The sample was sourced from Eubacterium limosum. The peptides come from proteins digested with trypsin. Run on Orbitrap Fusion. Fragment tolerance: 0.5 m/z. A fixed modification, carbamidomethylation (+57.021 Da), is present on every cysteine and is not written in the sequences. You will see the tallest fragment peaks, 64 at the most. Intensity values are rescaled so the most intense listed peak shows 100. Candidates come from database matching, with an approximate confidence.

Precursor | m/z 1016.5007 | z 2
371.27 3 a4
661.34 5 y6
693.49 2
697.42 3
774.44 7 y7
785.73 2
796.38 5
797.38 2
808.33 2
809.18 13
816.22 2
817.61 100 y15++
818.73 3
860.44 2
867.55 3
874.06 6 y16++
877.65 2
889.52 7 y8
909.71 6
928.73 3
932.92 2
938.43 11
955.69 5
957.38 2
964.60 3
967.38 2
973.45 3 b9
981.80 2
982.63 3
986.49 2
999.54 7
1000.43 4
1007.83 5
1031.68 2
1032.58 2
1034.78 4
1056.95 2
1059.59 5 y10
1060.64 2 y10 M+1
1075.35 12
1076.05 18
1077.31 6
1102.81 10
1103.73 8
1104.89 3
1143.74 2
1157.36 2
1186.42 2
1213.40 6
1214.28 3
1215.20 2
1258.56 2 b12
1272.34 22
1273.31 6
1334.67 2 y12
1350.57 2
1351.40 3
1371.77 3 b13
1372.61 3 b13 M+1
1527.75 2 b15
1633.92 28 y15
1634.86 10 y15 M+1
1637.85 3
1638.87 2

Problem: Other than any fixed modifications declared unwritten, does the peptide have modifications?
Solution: Yes, as follows: oxidation on M9.

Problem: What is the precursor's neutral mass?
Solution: A neutral mass of 2030.987 Da follows from (m/z − 1.00728) × 2.

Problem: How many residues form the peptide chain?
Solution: Number of residues: 19.

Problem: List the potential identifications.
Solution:
1) VDAIPSDQM[Oxidation]GLDIGVETQK, probability 99%

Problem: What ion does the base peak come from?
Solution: At m/z 817.61 the ion is y15++, which denotes the last 15 residues (PSDQMGLDIGVETQK), charge 2+.